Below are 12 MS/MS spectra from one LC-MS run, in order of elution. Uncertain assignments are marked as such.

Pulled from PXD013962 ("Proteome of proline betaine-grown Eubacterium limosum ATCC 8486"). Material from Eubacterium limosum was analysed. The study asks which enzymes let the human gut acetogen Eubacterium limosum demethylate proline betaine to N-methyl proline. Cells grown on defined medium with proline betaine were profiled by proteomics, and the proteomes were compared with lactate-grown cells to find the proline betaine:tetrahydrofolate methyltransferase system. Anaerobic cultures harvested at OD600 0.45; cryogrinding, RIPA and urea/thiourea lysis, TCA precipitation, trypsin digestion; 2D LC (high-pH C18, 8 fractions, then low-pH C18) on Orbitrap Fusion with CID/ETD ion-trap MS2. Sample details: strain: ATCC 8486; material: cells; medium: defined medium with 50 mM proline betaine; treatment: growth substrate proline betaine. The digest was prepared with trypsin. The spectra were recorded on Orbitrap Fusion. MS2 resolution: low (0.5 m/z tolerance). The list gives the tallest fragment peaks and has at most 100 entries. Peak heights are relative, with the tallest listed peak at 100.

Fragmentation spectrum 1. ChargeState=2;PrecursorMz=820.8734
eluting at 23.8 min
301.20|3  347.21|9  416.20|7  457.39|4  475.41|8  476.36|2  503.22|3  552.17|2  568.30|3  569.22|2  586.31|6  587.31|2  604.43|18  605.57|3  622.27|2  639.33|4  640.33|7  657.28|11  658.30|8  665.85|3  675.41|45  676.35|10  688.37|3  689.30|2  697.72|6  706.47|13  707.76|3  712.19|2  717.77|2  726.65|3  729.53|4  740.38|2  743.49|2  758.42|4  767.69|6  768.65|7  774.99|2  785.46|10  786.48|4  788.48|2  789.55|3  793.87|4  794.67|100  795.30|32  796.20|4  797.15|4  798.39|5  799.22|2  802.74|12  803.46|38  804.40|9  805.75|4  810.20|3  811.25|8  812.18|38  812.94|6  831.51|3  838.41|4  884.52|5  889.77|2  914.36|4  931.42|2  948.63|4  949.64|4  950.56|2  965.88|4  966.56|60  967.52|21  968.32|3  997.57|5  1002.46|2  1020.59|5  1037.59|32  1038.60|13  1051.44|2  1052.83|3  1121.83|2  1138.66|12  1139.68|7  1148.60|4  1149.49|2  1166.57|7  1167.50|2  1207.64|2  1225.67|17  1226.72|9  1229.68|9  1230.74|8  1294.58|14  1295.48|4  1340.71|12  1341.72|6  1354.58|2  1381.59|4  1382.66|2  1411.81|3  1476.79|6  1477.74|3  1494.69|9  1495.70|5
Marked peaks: 347.21 y3 +SLK | 475.41 y4 +Q | 604.43 y5 +E | 675.41 y6 +A | 803.46 y7 +Q | 966.56 y8 +Y | 1037.59 y9 +A | 1138.66 y10 +T | 1225.67 y11 +S | 1340.71 y12 +D | 1411.81 y13 +A | 706.47 y13++ | 301.20 b3 +N(+0.98)NA | 416.20 b4 +D | 503.22 b5 +S | 838.41 b8 +TAY | 1166.57 b11 +QAE | 1294.58 b12 +Q | 1381.59 b13 +S | 1494.69 b14 +L | 457.39 y4-H2O | 785.46 y7-H2O | 1207.64 y11-H2O | 657.28 b7-H2O | 1148.60 b11-H2O | 812.18 precursor-H2O++ | 476.36 y4 M+1 | 605.57 y5 M+1 | 676.35 y6 M+1 | 804.40 y7 M+1 | 967.52 y8 M+1 | 1038.60 y9 M+1 | 1139.68 y10 M+1 | 1167.50 b11 M+1 | 1226.72 y11 M+1 | 1295.48 b12 M+1 | 1341.72 y12 M+1 | 1382.66 b13 M+1 | 1495.70 b14 M+1
Putative peptide: N(+0.98)NADSTAYQAEQSLK - fair; else NN(+0.98)ADSTAYQAEQSLK - speculative
The site of the modification is ambiguous.
Protein match: Chaperone protein DnaK (dnaK, A0AAC9QTZ0)
Species: Eubacterium limosum

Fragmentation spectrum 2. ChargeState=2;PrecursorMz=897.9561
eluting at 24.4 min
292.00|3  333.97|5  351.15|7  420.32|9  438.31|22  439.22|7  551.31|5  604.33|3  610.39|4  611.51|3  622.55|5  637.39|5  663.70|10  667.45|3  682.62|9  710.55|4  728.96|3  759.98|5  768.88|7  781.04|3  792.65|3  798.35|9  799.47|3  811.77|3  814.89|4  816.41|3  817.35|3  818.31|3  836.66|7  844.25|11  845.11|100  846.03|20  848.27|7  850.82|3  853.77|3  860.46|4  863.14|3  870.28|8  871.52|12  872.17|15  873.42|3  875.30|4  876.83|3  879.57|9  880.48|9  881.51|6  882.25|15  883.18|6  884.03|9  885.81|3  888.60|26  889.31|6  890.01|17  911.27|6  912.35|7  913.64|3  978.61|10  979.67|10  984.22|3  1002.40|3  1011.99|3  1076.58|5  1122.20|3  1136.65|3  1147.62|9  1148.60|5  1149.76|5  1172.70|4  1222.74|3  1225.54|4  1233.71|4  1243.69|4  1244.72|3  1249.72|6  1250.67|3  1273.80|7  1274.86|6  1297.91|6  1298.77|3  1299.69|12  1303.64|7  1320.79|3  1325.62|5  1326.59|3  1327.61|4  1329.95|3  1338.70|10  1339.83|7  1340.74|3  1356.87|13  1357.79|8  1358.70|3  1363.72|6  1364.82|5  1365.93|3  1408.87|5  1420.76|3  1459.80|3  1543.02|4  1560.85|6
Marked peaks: 438.31 y4 | 551.31 y5 +I | 622.55 y6 +A | 792.65 y8 +GI | 978.61 y10 +GE | 1249.72 y13 +TGI | 816.41 b8 | 1002.40 b10 +GE | 1172.70 b12 +GI | 1243.69 b13 +A | 1356.87 b14 +I | 420.32 y4-H2O | 798.35 b8-H2O | 1225.54 b13-H2O | 1338.70 b14-H2O | 888.60 precursor-H2O++ | 439.22 y4 M+1 | 1244.72 b13 M+1 | 1250.67 y13 M+1 | 1357.79 b14 M+1
Putative peptide: EEQGTTGIGEGIAIPHGK via the M+1 peak - firm
Chemical formula: C76H124N22O28
Bond coverage: 6 of 17
Stretches of unproven order: E1-T5, T6-I8, G9-E10, G11-I12, P15-K18

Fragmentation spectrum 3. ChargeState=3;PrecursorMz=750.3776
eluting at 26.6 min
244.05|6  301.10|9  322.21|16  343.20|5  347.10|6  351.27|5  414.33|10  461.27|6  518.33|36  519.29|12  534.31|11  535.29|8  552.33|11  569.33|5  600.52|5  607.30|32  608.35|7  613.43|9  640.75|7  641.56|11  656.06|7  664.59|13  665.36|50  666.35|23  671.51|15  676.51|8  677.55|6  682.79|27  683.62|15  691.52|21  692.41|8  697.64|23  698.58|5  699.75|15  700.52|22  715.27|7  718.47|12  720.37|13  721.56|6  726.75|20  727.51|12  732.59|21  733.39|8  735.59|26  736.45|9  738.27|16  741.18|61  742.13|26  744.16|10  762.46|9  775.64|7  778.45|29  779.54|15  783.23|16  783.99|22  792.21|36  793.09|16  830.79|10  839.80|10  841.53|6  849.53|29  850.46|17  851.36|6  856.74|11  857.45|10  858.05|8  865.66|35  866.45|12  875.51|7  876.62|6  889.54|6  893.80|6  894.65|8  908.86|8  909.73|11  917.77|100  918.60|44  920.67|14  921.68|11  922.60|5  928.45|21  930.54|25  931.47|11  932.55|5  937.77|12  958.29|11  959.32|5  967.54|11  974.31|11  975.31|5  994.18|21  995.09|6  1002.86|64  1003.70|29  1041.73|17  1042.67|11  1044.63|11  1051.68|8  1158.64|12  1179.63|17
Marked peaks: 461.27 y4 | 518.33 y5 +G | 665.36 y6 +F | 778.45 y7 +L | 849.53 y8 +A | 920.67 y9 +A | 775.64 y14++ | 839.80 y15++ +Q | 917.77 y17++ +GV | 974.31 y18++ +I | 1002.86 y19++ +G | 244.05 b2 +NE | 301.10 b3 +G | 414.33 b4 +I | 600.52 b11++ | 664.59 b12++ +Q | 699.75 b13++ +A | 735.59 b14++ +A | 792.21 b15++ +L | 865.66 b16++ +F | 958.29 b18++ +GQ | 552.33 b6-H2O | 519.29 y5 M+1 | 666.35 y6 M+1 | 779.54 y7 M+1 | 850.46 y8 M+1
Putative peptide: NEGIGVQHYNSQAALFGQSVK via the M+2 peak - fair; else NEGIGVQHYN(+0.98)SQAALFGQSVK via the M+1 peak - speculative
Deamidation and a 13C precursor both add about 1 Da.

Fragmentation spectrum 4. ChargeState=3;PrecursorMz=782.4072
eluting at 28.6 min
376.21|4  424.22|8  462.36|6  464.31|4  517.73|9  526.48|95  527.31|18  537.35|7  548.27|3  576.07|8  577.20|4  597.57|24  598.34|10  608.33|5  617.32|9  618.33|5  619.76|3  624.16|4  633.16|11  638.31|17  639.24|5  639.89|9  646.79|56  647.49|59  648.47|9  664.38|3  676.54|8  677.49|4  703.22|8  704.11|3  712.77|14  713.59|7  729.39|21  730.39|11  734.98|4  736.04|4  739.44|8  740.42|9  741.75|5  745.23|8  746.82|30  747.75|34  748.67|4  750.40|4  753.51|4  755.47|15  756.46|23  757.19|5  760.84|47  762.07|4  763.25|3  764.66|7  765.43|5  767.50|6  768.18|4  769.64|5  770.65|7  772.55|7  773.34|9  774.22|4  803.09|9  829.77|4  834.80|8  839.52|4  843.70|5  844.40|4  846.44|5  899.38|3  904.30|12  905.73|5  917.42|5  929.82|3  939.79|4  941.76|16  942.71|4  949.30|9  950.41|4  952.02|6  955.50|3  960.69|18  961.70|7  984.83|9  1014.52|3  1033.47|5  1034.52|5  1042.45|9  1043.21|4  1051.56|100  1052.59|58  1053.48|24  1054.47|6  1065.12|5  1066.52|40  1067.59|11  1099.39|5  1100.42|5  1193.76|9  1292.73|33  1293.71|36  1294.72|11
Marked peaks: 424.22 y3 +YNK | 537.35 y4 +L | 608.33 y5 +A | 739.44 y6 +M | 1051.56 y10 | 526.48 y10++ | 639.89 y12++ +QV | 949.30 y17++ | 633.16 y17+++ | 984.83 y18++ +A | 1066.52 y19++ +Y | 376.21 b3 +VLY | 548.27 b5 +AT | 676.54 b6 +K | 773.34 b7 +P | 1193.76 b10 +YEQ | 597.57 b10++ | 1292.73 b11 +V | 646.79 b11++ | 767.50 b14++ +PGS | 803.09 b15++ +A | 904.30 b17++ +MA | 960.69 b18++ +L | 1042.45 b19++ +Y | 755.47 b7-H2O | 756.46 b7-NH3 | 677.49 b6 M+1 | 774.22 b7 M+1 | 1052.59 y10 M+1
Putative peptide: VLYATKPYEQVPGSAMALYNK via the M+2 peak - firm
Chemical formula: C108H167N25O31S
Bond coverage: 15 of 20
Stretches of unproven order: V1-L2, Y8-E9, P12-S14, N20-K21

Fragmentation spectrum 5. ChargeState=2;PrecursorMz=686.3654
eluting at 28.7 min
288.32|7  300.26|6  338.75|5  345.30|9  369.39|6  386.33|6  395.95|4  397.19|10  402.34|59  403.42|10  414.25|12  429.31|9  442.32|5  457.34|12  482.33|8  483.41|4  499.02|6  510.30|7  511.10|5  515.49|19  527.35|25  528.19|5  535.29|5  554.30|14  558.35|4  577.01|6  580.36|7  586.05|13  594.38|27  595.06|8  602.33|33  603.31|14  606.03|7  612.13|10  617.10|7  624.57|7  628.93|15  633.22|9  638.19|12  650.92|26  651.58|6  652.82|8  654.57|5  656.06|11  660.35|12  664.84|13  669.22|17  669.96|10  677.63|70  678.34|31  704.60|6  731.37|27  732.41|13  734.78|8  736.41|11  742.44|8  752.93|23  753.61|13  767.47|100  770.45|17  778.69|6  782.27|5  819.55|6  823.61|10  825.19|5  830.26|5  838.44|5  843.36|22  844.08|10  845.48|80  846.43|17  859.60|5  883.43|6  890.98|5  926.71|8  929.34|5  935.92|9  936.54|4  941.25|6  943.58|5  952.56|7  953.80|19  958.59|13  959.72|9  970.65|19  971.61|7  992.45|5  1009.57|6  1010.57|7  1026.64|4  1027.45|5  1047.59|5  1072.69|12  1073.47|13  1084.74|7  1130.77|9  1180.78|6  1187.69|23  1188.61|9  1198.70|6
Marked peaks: 288.32 y2 +LR | 345.30 y3 +G | 402.34 y4 +G | 515.49 y5 +L | 602.33 y6 +S | 731.37 y7 +E | 845.48 y8 +N | 958.59 y9 +L | 1072.69 y10 +N | 1187.69 y11 +N(+0.98) | 594.38 y11++ | 650.92 y12++ +L | 300.26 b3 +ALN(+0.98) | 414.25 b4 +N | 527.35 b5 +L | 770.45 b7 +NE | 970.65 b9 +SL | 1084.74 b11 +GG | 397.19 b4-NH3 | 510.30 b5-NH3 | 952.56 b9-H2O | 1009.57 b10-H2O | 1010.57 b10-NH3 | 386.33 a4 | 742.44 a7 | 677.63 precursor-H2O++ | 678.34 precursor-NH3++ | 403.42 y4 M+1 | 528.19 b5 M+1 | 603.31 y6 M+1 | 732.41 y7 M+1 | 846.43 y8 M+1 | 959.72 y9 M+1 | 971.61 b9 M+1 | 1188.61 y11 M+1
Putative peptide: ALN(+0.98)NLNESLGGLR - fair; else ALNN(+0.98)LNESLGGLR - speculative
The site of the modification is ambiguous.
Protein match: Ribosome-recycling factor (frr, A0AAC9QXQ1)
Species: Eubacterium limosum

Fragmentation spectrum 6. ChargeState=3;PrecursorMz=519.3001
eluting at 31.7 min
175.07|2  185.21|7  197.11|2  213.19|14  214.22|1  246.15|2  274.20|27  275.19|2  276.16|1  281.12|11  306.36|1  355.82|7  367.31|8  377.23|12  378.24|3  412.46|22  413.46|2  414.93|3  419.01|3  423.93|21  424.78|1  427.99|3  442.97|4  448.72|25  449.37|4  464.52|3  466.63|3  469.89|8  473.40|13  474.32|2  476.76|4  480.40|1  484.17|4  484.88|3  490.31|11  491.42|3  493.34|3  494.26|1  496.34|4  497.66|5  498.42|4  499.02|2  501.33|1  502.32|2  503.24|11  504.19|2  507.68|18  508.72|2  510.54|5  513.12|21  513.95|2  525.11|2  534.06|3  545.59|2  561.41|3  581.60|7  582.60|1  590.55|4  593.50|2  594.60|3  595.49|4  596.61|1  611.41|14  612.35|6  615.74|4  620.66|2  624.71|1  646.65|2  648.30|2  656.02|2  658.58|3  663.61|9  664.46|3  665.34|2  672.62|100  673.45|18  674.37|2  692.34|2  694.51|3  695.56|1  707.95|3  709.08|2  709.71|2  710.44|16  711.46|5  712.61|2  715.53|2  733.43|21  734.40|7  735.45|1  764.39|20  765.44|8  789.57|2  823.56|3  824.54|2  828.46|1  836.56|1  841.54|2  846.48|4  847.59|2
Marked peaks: 377.23 y3 +MAR | 490.31 y4 +L | 561.41 y5 +A | 281.12 y5++ | 733.43 y7 +N(+0.98)G | 367.31 y7++ | 846.48 y8 +I | 423.93 y8++ | 473.40 y9++ +V | 672.62 y13++ | 213.19 b2 +VI | 611.41 b6 | 710.44 b7 +V | 823.56 b8 +I | 412.46 b8++ | 469.89 b9++ +N(+0.98) | 663.61 y13-H2O++ | 185.21 a2 | 378.24 y3 M+1 | 491.42 y4 M+1 | 612.35 b6 M+1 | 711.46 b7 M+1 | 734.40 y7 M+1 | 824.54 b8 M+1 | 847.59 y8 M+1
Putative peptide: VIPTTVVIN(+0.98)GALMAR - firm
Chemical formula: C69H122N18O20S
Bond coverage: 8 of 14
Protein match: DUF1667 domain-containing protein (B2M23_13980, A0A0U3FDK3)
Species: Eubacterium limosum
Stretches of unproven order: V1-I2, P3-V6, M13-R15

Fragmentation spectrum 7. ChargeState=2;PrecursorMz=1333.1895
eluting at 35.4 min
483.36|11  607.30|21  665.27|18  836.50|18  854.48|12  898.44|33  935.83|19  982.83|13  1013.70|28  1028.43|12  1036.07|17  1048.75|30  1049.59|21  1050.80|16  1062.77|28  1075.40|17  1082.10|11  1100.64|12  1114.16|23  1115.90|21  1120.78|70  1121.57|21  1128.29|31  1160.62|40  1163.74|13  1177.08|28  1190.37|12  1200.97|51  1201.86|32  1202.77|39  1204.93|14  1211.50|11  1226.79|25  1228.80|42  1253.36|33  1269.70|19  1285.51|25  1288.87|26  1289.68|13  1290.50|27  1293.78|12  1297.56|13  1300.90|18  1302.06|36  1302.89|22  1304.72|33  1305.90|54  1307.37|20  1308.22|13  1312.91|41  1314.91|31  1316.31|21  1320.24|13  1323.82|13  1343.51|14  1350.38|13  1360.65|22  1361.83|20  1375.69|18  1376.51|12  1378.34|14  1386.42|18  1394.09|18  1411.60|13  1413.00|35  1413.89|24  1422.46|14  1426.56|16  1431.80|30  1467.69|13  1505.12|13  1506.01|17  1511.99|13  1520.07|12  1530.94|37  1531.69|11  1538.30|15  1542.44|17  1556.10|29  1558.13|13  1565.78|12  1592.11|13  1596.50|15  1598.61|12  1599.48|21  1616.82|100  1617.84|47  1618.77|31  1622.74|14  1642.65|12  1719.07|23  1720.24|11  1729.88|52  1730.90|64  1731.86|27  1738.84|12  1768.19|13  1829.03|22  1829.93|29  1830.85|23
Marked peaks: 607.30 y5 | 898.44 y8 +YAG | 1160.62 y10 +FD | 1289.68 y11 +E | 1360.65 y12 +A | 1431.80 y13 +A | 1616.82 y15 +GQ | 1729.88 y16 +I | 1829.03 y17 +V | 1120.78 y22++ | 1226.79 y24++ +VI | 836.50 b9 | 1048.75 b11 +VI | 1323.82 precursor-H2O++ | 1049.59 b11 M+1 | 1361.83 y12 M+1 | 1617.84 y15 M+1 | 1730.90 y16 M+1 | 1829.93 y17 M+1
Putative peptide: VLVIGSGPIVIGQAAEFDYAGTQAC(+57.02)K via the M+1 peak - firm
Chemical formula: C119H190N30O37S
Bond coverage: 11 of 25
Protein match: Carbamoyl phosphate synthase large chain (carB, A0ABT5UR16)
Species: Eubacterium limosum
Stretches of unproven order: V1-L2, V3-I4, G5-I9, G12-Q13, F17-D18, Y19-G21, T22-K26

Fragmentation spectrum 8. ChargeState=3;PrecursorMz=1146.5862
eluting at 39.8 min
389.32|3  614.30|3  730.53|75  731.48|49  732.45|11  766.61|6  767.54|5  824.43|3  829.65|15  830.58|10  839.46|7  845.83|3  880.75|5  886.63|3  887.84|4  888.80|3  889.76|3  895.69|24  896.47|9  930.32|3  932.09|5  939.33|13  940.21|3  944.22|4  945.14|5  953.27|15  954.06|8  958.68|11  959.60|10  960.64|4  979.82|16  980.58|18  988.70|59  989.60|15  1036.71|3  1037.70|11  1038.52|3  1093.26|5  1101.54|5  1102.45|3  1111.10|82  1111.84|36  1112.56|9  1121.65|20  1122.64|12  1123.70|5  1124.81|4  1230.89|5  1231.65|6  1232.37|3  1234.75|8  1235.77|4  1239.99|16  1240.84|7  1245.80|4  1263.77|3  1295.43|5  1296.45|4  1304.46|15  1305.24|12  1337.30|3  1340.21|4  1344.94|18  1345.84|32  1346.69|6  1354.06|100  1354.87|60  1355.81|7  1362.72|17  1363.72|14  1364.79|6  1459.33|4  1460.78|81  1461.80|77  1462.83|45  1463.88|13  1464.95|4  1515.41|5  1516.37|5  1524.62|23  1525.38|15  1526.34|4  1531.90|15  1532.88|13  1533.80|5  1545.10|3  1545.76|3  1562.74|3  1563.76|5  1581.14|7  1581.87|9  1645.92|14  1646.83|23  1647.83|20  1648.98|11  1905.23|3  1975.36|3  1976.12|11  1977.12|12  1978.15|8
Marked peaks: 389.32 y3 +LEK | 730.53 y6 +PLM | 829.65 y7 +V | 958.68 y8 +E | 1121.65 y9 +Y | 1234.75 y10 +L | 1363.72 y11 +E | 1460.78 y12 +P | 1531.90 y13 +A | 766.61 y13++ | 1646.83 y14 +D | 880.75 y15++ +L | 1976.12 y17 +TN(+0.98) | 988.70 y17++ | 1263.77 b11 | 1362.72 b12 +V | 839.46 b15++ +VTN(+0.98) | 1037.70 b19++ | 1239.99 b22++ +ELY | 1304.46 b23++ +E | 1354.06 b24++ +V | 1459.33 b26++ +PL | 1524.62 b27++ +M | 1645.92 b29++ +LE | 1545.76 b14-NH3 | 1122.64 y9 M+1 | 1235.77 y10 M+1 | 1364.79 y11 M+1 | 1532.88 y13 M+1 | 1647.83 y14 M+1
Putative peptide: ISLFC(+57.02)NVDKDAVVTN(+0.98)LDAPELYEVPLMLEK via the M+1 peak - tentative; else ISLFC(+57.02)NVDKDAVVTNLDAPELYEVPLMLEK via the M+2 peak - tentative
Deamidation and a 13C precursor both add about 1 Da.
Protein match: CTP synthase (pyrG, A0AAC9QYV7)
Species: Eubacterium limosum

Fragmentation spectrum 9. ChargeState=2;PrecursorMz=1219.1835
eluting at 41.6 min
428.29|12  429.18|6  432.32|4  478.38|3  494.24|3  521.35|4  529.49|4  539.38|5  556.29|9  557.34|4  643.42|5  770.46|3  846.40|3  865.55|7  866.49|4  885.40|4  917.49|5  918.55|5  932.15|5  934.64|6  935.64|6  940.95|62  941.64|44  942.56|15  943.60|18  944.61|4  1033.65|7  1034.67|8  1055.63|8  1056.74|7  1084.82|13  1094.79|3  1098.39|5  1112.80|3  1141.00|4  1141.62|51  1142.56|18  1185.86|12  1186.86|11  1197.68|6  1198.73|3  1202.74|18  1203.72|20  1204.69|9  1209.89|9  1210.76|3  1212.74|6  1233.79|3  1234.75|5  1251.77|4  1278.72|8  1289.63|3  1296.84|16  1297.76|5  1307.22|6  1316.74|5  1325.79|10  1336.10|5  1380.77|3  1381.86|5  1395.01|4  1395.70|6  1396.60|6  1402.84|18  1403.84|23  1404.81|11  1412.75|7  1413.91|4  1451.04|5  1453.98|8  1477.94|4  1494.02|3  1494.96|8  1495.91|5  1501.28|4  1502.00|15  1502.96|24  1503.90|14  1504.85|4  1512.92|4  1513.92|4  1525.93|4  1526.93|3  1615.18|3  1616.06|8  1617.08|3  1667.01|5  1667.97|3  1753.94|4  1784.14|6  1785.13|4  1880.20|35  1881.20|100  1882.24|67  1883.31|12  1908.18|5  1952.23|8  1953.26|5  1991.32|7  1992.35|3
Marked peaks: 428.29 y4 | 770.46 y7 +QLT | 942.56 y9 +GD | 1055.63 y10 +L | 1202.74 y11 +F | 1402.84 y13 +SI | 1502.00 y14 +V | 1880.20 y18 | 940.95 y18++ | 557.34 b6 | 1034.67 b11 | 1234.75 b13 +SI | 1381.86 b14 +F | 1494.96 b15 +L | 1667.01 b17 +GD | 1908.18 b19 +QL | 539.38 b6-H2O | 917.49 b10-H2O | 918.55 b10-NH3 | 1209.89 precursor-H2O++ | 1056.74 y10 M+1 | 1495.91 b15 M+1
Putative peptide: LGAN(+0.98)EAPPAIVSIFLGDQLTPALK via the M+1 peak - good
Chemical formula: C112H182N26O34
Bond coverage: 9 of 23
Stretches of unproven order: L1-A6, P7-I10, S12-I13, G16-D17, Q18-L19, P21-K24

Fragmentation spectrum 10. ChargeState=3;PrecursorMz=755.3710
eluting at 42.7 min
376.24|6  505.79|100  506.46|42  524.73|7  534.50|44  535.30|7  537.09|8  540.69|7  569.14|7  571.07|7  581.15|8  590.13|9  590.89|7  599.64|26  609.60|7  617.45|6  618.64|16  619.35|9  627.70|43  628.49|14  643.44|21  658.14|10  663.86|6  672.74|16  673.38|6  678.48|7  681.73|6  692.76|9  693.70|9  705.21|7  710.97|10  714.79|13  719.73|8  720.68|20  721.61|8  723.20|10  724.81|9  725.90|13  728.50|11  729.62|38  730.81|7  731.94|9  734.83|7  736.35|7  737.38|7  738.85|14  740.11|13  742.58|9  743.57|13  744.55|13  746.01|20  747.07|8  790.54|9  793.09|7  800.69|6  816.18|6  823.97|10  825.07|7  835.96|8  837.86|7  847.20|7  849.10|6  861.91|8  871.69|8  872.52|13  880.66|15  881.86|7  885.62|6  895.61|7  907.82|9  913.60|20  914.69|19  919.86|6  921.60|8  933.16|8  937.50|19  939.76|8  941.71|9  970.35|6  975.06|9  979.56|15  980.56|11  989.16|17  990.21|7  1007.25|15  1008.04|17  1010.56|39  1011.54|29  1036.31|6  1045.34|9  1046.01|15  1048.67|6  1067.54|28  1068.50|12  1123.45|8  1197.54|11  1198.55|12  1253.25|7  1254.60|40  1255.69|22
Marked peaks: 617.45 y5 | 913.60 y8 +PQA | 1010.56 y9 +P | 505.79 y9++ | 1067.54 y10 +G | 1198.55 y11 +M | 643.44 y12++ +S | 742.58 y14++ +VV | 793.09 y15++ +T | 979.56 b10 | 1197.54 b12 +SM | 1254.60 b13 +G | 627.70 b13++ | 724.81 b15++ +PP | 939.76 b19++ | 989.16 b20++ +V | 895.61 y8-H2O | 599.64 b12++ or y11++ | 980.56 b10 M+1 | 1011.54 y9 M+1 | 1068.50 y10 M+1 | 1255.69 b13 M+1
Putative peptide: DAN(+0.98)GAHITVVSMGPPQADDVLR - good
Chemical formula: C95H154N28O34S
Bond coverage: 11 of 21
Protein match: Electron transfer flavoprotein small subunit (B2M23_01175, A0AAC9W1U6)
Species: Eubacterium limosum
Stretches of unproven order: D1-I7, Q16-A17, L21-R22

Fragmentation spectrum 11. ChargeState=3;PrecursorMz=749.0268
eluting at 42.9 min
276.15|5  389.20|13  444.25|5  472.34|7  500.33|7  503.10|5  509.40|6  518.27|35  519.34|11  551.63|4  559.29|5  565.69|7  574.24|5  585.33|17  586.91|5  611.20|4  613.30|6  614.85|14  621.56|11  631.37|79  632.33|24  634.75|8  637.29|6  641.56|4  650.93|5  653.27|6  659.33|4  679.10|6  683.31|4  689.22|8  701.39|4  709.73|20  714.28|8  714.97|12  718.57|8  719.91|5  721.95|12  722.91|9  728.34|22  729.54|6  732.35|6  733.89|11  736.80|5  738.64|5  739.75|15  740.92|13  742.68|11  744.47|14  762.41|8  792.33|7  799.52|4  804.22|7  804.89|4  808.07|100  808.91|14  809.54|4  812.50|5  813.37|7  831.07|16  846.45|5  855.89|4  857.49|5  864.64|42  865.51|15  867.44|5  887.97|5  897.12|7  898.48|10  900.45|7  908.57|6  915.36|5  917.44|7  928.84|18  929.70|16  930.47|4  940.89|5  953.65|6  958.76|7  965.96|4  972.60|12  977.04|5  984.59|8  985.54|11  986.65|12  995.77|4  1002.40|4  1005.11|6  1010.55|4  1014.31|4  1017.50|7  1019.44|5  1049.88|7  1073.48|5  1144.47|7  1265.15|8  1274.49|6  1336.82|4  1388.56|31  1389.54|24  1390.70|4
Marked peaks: 276.15 y2 +EK | 389.20 y3 +I | 518.27 y4 +E | 631.37 y5 +I | 744.47 y6 +L | 857.49 y7 +L | 972.60 y8 +D | 586.91 y10++ +AE | 831.07 y14++ | 472.34 b5 | 585.33 b6 +I | 1073.48 b10 | 1144.47 b11 +A | 637.29 b12++ +E | 1388.56 b13 +D | 808.07 b15++ +LL | 864.64 b16++ +I | 928.84 b17++ +E | 985.54 b18++ +I | 500.33 y4-H2O | 683.31 b7-NH3 | 519.34 y4 M+1 | 632.33 y5 M+1 | 1389.54 b13 M+1
Putative peptide: N(+0.98)GDLAIDEDEAEDLLIEIEK - good
Chemical formula: C95H153N21O41
Bond coverage: 11 of 19
Protein match: Polyphosphate kinase (ppk, A0ABT5UNV0)
Species: Eubacterium limosum
Stretches of unproven order: N1-A5, D7-E10, E19-K20

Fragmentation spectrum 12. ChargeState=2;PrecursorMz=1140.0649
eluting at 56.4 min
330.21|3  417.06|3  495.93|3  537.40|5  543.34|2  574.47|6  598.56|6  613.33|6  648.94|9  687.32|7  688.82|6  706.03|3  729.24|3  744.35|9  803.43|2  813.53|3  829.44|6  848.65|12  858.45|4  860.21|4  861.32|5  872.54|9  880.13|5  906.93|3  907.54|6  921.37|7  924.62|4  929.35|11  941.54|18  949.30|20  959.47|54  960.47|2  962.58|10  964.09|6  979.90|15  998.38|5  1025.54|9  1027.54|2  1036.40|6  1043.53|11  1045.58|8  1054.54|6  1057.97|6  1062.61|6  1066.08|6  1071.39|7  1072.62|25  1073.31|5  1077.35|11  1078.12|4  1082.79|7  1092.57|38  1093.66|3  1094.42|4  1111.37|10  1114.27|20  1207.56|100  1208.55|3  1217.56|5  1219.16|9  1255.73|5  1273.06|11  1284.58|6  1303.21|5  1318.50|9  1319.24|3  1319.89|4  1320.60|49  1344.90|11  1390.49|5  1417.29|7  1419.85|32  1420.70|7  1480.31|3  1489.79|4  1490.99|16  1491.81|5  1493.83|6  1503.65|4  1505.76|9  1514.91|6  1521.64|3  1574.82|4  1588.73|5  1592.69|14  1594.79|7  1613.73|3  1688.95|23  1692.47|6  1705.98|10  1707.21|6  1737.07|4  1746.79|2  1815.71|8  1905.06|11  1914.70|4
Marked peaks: 574.47 y5 | 687.32 y6 +L | 921.37 y8 +YA | 1092.57 y10 +GN | 1207.56 y11 +N(+0.98) | 1320.60 y12 +I | 1419.85 y13 +V | 1490.99 y14 +A | 1737.07 y16 +DM | 543.34 b5 | 959.47 b9 | 1072.62 b10 +I | 1521.64 b14 | 1592.69 b15 +A | 1705.98 b16 +L | 1905.06 b18 +QA | 941.54 b9-H2O | 1054.54 b10-H2O | 1503.65 b14-H2O | 1574.82 b15-H2O | 1688.95 b16-NH3 | 1815.71 b17-H2O | 1493.83 a14 | 960.47 b9 M+1 | 1093.66 y10 M+1 | 1208.55 y11 M+1 | 1420.70 y13 M+1 | 1491.81 y14 M+1
Putative peptide: SLQDVDMAVIN(+0.98)GNYALQADLK - good; else SLQDVDMAVINGN(+0.98)YALQADLK - speculative
The site of the modification is ambiguous.
Chemical formula: C98H159N25O35S
Bond coverage: 11 of 20
Stretches of unproven order: S1-V5, D6-M7, G12-N13, Q17-A18, D19-K21